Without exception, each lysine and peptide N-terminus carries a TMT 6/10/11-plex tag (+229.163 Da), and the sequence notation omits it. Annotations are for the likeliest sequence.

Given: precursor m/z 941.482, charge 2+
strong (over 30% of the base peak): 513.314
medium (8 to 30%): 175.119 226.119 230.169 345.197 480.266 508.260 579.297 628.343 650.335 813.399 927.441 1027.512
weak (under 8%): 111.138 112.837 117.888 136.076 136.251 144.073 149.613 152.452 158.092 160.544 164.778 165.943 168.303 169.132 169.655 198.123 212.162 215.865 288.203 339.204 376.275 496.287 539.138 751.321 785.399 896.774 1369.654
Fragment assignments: 175.119 is y1, 288.203 is y2, 513.314 is y4, 628.343 is y5, 345.197 is b1, 508.260 is b2, 579.297 is b3, 650.335 is b4, 813.399 is b5, 927.441 is b6, 1369.654 is b10, 158.092 is y1-NH3, 496.287 is y4-NH3, 480.266 is a2, 785.399 is a5, 198.123 is int PQ-CO, 226.119 is int PQ, 339.204 is int PQL, 136.076 is Imm-Y, 230.169 is intact tag
Suggested sequence: DYAAYNVLDDPQLR
Estimated probability: 0.99
Other possibilities: none found
PTMs: only the fixed ones | Chemical formula: C81[13C]4H129N20[15N]O27 | Calculated mass: 1880.9471 Da | Bond coverage: 10 of 13 | Source protein: Glutaredoxin-related protein 5, mitochondrial (GLRX5, A0A8C0PND9) | Protein positions: 113-126 | Organism: Canis lupus | Order taken from the database: V7-D9, P11-Q12

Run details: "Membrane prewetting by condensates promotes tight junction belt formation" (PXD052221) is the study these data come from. The origin of the sample is Canis lupus familiaris. Sample details: strain: MDCK-II. Protease used: trypsin. Spectrometer: Orbitrap Fusion Lumos.